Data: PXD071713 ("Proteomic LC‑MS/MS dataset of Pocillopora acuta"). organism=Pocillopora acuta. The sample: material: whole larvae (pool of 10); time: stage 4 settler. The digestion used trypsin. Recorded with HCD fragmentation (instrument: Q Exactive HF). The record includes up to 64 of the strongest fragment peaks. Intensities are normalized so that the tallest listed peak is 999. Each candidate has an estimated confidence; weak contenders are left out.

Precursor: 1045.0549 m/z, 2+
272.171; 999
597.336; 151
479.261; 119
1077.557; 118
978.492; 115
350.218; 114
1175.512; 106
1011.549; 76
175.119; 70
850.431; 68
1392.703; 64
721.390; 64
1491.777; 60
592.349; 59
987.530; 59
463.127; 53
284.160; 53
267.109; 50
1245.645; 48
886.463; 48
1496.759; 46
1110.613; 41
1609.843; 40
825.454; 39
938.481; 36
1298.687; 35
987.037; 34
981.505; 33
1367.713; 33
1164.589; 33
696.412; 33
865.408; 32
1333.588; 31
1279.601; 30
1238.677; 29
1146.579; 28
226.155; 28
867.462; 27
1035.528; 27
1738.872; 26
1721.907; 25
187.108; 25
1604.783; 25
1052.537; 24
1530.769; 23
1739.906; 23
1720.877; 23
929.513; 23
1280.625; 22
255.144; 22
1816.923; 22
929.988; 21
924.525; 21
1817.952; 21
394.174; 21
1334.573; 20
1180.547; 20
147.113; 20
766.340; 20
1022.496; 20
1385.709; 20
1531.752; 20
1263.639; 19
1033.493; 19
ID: IVHELEEQVSVEVPIDPR picked at isotope +1 (0.90)
Modifications: none
Calculated mass: 2087.0899 Da
Intensity explained: 73%
Bond coverage: 14 of 17
Ion assignments: 175.119 is y1 +R, 272.171 is y2 +P, 597.336 is y5 +PID, 696.412 is y6 +V, 825.454 is y7 +E, 924.525 is y8 +V, 1011.549 is y9 +S, 1110.613 is y10 +V, 1238.677 is y11 +Q, 1367.713 is y12 +E, 1496.759 is y13 +E, 1609.843 is y14 +L, 1738.872 is y15 +E, 938.481 is y16 2+ +H, 350.218 is b3 +IVH, 479.261 is b4 +E, 592.349 is b5 +L, 721.390 is b6 +E, 850.431 is b7 +E, 978.492 is b8 +Q, 1077.557 is b9 +V, 1164.589 is b10 +S, 1392.703 is b12 +VE, 1491.777 is b13 +V, 1816.923 is b16 +PID, 255.144 is y2-NH3, 1720.877 is y15-H2O, 1146.579 is b10-H2O, 1245.645 is b11-H2O, 187.108 is int VS, 267.109 is int HE